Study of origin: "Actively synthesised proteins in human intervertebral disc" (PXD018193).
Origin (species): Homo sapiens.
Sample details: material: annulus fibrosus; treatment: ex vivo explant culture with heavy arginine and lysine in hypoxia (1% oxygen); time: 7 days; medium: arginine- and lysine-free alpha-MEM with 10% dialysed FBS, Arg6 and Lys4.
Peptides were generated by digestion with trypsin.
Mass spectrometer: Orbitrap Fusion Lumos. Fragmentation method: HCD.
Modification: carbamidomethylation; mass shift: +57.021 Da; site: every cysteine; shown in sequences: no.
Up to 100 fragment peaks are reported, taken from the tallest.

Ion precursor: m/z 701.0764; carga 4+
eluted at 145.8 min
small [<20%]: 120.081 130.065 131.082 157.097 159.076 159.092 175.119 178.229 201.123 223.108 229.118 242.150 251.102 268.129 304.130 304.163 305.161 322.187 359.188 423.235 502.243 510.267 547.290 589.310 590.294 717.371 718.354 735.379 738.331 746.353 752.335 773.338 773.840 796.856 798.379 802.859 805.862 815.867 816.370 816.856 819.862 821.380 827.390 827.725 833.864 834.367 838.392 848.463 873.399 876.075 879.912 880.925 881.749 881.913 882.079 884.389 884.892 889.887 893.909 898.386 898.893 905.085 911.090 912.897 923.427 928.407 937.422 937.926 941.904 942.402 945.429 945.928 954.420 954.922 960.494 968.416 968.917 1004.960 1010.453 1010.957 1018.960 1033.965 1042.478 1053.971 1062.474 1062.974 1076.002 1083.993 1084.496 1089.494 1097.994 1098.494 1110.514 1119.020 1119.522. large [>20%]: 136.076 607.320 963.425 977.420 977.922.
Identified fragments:
m/z 175.119: y1 +R
m/z 322.187: y2 +F
m/z 423.235: y3 +T
m/z 510.267: y4 +S
m/z 607.320: y5 +P
m/z 304.163: y5^2
m/z 735.379: y6 +Q
m/z 848.463: y7 +I
m/z 945.429: y15^2
m/z 1018.960: y16^2 +F
m/z 1119.020: y18^2 +SL
m/z 159.076: b2 +AS
m/z 305.161: y2-17
m/z 589.310: y5-18
m/z 590.294: y5-17
m/z 717.371: y6-18
m/z 718.354: y6-17
m/z 359.188: y6-18^2
m/z 1010.453: y16-17^2
m/z 1110.514: y18-17^2
m/z 304.130: b3-18
m/z 131.082: a2
m/z 120.081: Imm-F
m/z 136.076: Imm-Y
m/z 159.092: Imm-W
m/z 945.928: y15^2 13C
m/z 1010.957: y16-17^2 13C
m/z 1119.522: y18^2 13C
Proposed sequence: ASYSGVSLFSNPVQYWEIQPSTFR and a calcium ion in place of two protons (+37.947 Da), position not fixed by the fragments, low
Measured neutral mass: 2800.276 Da